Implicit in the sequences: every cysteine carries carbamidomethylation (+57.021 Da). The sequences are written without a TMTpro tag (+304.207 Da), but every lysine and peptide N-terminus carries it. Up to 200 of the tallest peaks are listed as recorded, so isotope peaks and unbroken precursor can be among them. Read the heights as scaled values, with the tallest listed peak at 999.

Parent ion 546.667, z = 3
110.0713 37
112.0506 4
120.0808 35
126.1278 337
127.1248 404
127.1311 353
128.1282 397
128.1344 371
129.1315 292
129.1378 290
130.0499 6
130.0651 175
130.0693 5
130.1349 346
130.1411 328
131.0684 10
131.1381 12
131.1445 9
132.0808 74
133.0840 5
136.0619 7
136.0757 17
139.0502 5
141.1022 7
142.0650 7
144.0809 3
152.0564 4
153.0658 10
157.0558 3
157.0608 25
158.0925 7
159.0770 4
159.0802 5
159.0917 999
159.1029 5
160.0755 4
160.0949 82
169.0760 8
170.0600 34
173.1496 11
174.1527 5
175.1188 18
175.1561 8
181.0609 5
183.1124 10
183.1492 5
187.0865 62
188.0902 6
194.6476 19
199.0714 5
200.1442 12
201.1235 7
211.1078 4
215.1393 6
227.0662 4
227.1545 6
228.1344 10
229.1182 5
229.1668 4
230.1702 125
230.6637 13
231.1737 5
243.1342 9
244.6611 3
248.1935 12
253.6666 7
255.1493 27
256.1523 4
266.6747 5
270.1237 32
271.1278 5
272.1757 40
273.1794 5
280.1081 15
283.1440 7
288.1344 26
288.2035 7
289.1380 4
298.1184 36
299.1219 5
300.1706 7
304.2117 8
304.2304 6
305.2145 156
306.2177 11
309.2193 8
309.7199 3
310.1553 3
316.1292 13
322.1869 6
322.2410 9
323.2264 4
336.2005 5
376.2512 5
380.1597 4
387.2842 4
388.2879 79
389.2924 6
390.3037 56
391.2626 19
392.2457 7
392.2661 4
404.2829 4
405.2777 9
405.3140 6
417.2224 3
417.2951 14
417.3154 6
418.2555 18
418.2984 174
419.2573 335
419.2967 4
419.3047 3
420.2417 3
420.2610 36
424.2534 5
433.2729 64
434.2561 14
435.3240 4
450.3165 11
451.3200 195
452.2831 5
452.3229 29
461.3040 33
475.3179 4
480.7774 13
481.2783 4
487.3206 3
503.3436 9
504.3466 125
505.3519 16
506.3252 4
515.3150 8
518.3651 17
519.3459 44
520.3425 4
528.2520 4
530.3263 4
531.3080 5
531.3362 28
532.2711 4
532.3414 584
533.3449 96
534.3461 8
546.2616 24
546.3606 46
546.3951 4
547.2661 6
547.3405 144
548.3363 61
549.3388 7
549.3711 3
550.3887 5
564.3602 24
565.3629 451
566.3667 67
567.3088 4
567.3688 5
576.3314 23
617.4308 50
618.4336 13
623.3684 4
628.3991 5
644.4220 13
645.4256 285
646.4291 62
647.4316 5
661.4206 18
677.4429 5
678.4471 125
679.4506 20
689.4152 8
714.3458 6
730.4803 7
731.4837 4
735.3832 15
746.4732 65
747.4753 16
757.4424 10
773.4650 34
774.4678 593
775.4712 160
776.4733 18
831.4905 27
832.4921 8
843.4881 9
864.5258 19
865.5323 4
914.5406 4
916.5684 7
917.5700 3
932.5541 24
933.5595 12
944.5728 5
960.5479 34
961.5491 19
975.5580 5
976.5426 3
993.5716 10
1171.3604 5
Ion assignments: y1 +K at 451.3200 | y2 +N at 565.3629 | y3 +L at 678.4471 | y4 +W at 864.5258 | y5 +E at 993.5716 | b1 +N at 419.2573 | b2 +L at 532.3414 | b3 +I at 645.4256 | b4 +E at 774.4678 | b5 +W at 960.5479 | y2-NH3 at 548.3363 | y3-NH3 at 661.4206 | y4-NH3++ at 424.2534 | y5-H2O at 975.5580 | y5-NH3 at 976.5426 | b2-NH3 at 515.3150 | b3-NH3 at 628.3991 | b4-NH3 at 757.4424 | a1 at 391.2626 | a2 at 504.3466 | a3 at 617.4308 | a4 at 746.4732 | a5 at 932.5541 | internal IE-CO at 215.1393 | internal LN at 228.1344 | internal IE at 243.1342 | internal WL-CO at 272.1757 | internal EW-CO at 288.1344 | internal EW-H2O at 298.1184 | internal WL at 300.1706 | internal EW at 316.1292 | immonium W at 159.0917 | tag ion at 305.2145 | reporter ion at 126.1278 | reporter ion at 127.1248 | reporter ion at 127.1311 | reporter ion at 128.1282 | reporter ion at 128.1344 | reporter ion at 129.1315 | reporter ion at 129.1378 | reporter ion at 130.1349 | reporter ion at 130.1411 | reporter ion at 131.1381 | reporter ion at 131.1445 | immonium W 13C at 160.0949 | internal WL-CO 13C at 273.1794 | internal EW-CO 13C at 289.1380 | internal EW-H2O 13C at 299.1219 | tag ion 13C at 306.2177 | a1 13C at 392.2661 | y1 13C at 452.3229 | a2 13C at 505.3519 | b2 13C at 533.3449 | b2 13C2 at 534.3461 | y2-NH3 13C at 549.3388 | y2 13C at 566.3667 | y2 13C2 at 567.3688 | a3 13C at 618.4336 | b3 13C at 646.4291 | b3 13C2 at 647.4316 | y3 13C at 679.4506 | a4 13C at 747.4753 | b4 13C at 775.4712 | b4 13C2 at 776.4733 | y4 13C at 865.5323 | a5 13C at 933.5595 | b5 13C at 961.5491
Best match: NLIEWLNK
Match confidence: secure, 99%
Molecular formula: C64[13C]14H126N14[15N]4O19
Calculated monoisotopic mass: 1636.9798 Da
Explained intensity: 79%
Cleavages seen: 7 of 7
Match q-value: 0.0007
Precursor neutral mass: 1636.979 Da
Order not fixed by the main ion series: none

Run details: Sampled organism(s): Homo sapiens. Peptides were produced with trypsin as the protease. The fragmentation method was HCD, and the measurements were made on Orbitrap Exploris 480.